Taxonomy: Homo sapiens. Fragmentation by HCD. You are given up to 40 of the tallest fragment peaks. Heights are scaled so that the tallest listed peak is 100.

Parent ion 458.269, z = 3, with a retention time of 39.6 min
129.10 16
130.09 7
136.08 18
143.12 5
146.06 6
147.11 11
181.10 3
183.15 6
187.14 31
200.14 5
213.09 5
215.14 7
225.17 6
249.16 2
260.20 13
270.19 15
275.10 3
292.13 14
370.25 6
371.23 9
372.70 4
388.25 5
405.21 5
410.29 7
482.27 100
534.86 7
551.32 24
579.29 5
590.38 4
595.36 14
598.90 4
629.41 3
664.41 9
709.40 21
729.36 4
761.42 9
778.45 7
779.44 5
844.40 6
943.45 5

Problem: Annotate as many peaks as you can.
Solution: 147.11 y1 +K, 260.20 y2 +L, 388.25 y3 +Q, 551.32 y4 +Y, 664.41 y5 +I, 778.45 y6 +N, 270.19 b2 +RL, 482.27 b4 +PD, 595.36 b5 +I, 709.40 b6 +N, 129.10 y1-H2O, 130.09 y1-NH3, 370.25 y3-H2O, 371.23 y3-NH3, 761.42 y6-NH3, 213.09 int(PD), 292.13 int(YQ), 405.21 int(IYQ), 136.08 imm. Y

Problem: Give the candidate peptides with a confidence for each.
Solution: RLPDINIYQLK
Conf.: confident, 99%
Close rivals: none close

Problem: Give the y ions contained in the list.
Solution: y1, y2, y3, y4, y5 and y6.